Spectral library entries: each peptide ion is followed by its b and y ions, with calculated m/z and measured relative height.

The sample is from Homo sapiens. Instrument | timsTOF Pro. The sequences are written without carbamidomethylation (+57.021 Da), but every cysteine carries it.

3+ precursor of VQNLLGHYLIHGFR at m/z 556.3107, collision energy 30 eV
228.134 [297](b2)  322.187 [256](y2)
342.177 [279](b3)  379.209 [716](y3)
455.261 [205](b4)  516.268 [999](y4)
521.783 [641](y8²⁺)  550.293 [511](y9²⁺)
568.345 [349](b5)  606.835 [553](y10²⁺)
629.352 [785](y5)  663.378 [297](y11²⁺)
720.399 [753](y12²⁺)  742.436 [307](y6)
762.426 [214](b7)  784.428 [279](y13²⁺)
905.499 [362](y7)  1042.558 [321](y8)
1099.580 [576](y9)  1212.664 [200](y10)

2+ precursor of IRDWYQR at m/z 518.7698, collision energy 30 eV
270.192 [411](b2)  303.178 [217](y2)
385.219 [595](b3)  466.241 [411](y3)
571.299 [258](b4)  652.320 [546](y4)
734.362 [460](b5)  767.347 [999](y5)
862.421 [202](b6)

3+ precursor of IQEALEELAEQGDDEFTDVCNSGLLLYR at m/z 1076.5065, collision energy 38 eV
338.182 [838](y2)  371.193 [580](b3)
442.230 [601](b4)  451.266 [505](y3)
548.284 [644](y9²⁺)  564.350 [881](y4)
597.819 [623](y10²⁺)  677.434 [419](y5)
684.356 [516](b6)  734.456 [548](y6)
813.399 [516](b7)  821.488 [129](y7)
926.483 [677](b8)  935.531 [376](y8)
987.449 [741](y17²⁺)  997.520 [236](b9)
1051.478 [999](y18²⁺)  1095.562 [483](y9)
1116.000 [741](y19²⁺)  1126.563 [107](b10)
1151.518 [601](y20²⁺)  1194.630 [440](y10)
1208.060 [741](y21²⁺)  1254.621 [269](b11)
1309.657 [107](y11)  1410.705 [301](y12)
1541.697 [591](b14)